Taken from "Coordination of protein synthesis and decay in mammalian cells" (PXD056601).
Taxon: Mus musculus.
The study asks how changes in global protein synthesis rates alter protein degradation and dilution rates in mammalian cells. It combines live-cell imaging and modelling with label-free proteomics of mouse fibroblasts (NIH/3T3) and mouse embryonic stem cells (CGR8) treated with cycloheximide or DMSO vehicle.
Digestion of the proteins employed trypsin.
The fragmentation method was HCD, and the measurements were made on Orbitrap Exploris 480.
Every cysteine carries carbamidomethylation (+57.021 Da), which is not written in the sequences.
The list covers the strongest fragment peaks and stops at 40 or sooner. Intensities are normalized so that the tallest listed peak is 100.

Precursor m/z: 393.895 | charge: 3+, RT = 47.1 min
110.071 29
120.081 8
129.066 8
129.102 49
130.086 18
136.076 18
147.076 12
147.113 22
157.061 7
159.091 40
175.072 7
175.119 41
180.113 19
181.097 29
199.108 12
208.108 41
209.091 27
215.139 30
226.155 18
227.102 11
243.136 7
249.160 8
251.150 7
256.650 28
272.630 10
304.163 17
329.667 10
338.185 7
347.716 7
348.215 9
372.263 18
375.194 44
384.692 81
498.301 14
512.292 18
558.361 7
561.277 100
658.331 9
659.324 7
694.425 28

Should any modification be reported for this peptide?
Modifications to report: none.

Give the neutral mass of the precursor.
With 1.00728 as the proton mass, (m/z − 1.00728) × 3 = 1178.663 Da.

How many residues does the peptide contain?
10 residues long.

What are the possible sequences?
* LEIEHSVPKK - 99%

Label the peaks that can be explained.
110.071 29 immonium H
120.081 8 none
129.066 8 none
129.102 49 y1-H2O
130.086 18 y1-NH3
136.076 18 none
147.076 12 none
147.113 22 y1
157.061 7 none
159.091 40 none
175.072 7 none
175.119 41 none
180.113 19 none
181.097 29 none
199.108 12 none
208.108 41 none
209.091 27 none
215.139 30 a2
226.155 18 none
227.102 11 none
243.136 7 b2
249.160 8 none
251.150 7 none
256.650 28 none
272.630 10 none
304.163 17 none
329.667 10 none
338.185 7 none
347.716 7 none
348.215 9 y6²⁺
372.263 18 y3
375.194 44 none
384.692 81 none
498.301 14 none
512.292 18 none
558.361 7 y5
561.277 100 none
658.331 9 none
659.324 7 none
694.425 28 none

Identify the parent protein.
Insulin-like growth factor 2 mRNA-binding protein 1 (Igf2bp1, O88477), residues 68 to 77.

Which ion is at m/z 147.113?
m/z 147.113 is labelled y1, which refers to the last residue (K), charge 1+.

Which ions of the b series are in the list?
b2.